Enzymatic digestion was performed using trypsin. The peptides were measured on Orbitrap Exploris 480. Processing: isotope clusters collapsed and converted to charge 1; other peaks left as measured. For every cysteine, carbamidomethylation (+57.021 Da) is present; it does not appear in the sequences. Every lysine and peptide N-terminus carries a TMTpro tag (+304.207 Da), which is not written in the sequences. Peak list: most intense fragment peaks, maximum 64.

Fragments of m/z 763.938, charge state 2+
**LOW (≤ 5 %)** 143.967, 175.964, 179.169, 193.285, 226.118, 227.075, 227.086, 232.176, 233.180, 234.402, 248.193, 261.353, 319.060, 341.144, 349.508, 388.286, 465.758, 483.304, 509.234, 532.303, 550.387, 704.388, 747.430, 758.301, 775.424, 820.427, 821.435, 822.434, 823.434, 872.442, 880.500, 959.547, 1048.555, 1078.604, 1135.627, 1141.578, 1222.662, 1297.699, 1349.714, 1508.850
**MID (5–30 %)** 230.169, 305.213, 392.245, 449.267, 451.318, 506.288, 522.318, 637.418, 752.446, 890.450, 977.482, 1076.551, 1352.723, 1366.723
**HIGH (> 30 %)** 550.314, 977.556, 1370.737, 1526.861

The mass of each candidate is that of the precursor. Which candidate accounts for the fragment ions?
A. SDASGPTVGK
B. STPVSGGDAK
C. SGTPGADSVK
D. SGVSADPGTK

Best fit: C
Matched b and y ions by option: 4 for A, 4 for B, 16 for C and 7 for D.

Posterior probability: 0.99
Fragment ions:
internal-PGA	226.118
tag ion	305.213
internal-PGAD	341.144
b1	392.245
b2	449.267
y1	451.318
a3	522.318
b3-H2O	532.303
b3	550.314
y2	550.387
y3	637.418
b5	704.388
a6	747.430
y4	752.446
b6	775.424
b7-H2O	872.442
y6	880.500
b7	890.450
y7-H2O	959.547
b8	977.482
y7	977.556
a9	1048.555
b9	1076.551
y8	1078.604
y9	1135.627
p	1526.861